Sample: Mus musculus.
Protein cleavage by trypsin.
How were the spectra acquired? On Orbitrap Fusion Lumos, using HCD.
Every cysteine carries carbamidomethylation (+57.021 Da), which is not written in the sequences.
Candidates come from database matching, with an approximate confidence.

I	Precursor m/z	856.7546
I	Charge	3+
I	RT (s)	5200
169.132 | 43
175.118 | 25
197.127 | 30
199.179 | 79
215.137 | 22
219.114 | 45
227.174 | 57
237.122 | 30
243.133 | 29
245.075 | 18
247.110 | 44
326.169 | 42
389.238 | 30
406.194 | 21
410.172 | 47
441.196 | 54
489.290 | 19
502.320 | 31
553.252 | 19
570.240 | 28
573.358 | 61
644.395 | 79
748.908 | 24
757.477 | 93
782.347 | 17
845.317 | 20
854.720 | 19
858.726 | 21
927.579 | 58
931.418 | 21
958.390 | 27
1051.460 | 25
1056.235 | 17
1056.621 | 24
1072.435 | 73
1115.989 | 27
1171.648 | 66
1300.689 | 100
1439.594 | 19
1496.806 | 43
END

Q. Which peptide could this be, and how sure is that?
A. M[Oxidation]VYSTCSLNPVEDEAVIAALLEK (prob. 99%)

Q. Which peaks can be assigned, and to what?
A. [(389.238, "y3"), (502.320, "y4"), (573.358, "y5"), (644.395, "y6"), (757.477, "y7"), (927.579, "y9"), (1056.621, "y10"), (1171.648, "y11"), (1300.689, "y12"), (1496.806, "y14"), (748.908, "y14^2+"), (247.110, "b2"), (410.172, "b3"), (845.317, "b7"), (958.390, "b8"), (1072.435, "b9"), (219.114, "a2"), (169.132, "PV-CO internal"), (197.127, "PV internal"), (199.179, "LL-CO internal"), (215.137, "LE-CO internal"), (227.174, "LL internal"), (243.133, "LE internal"), (245.075, "ED internal"), (326.169, "PVE internal"), (441.196, "PVED internal"), (570.240, "PVEDE internal")]

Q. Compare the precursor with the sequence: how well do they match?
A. By calculation the m/z is 856.7572, which means an error of -3.1 ppm.

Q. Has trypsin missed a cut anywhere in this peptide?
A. Count: 0.

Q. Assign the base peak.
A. The signal at m/z 1300.689 corresponds to y12, namely the last 12 residues (EDEAVIAALLEK), charge 1+.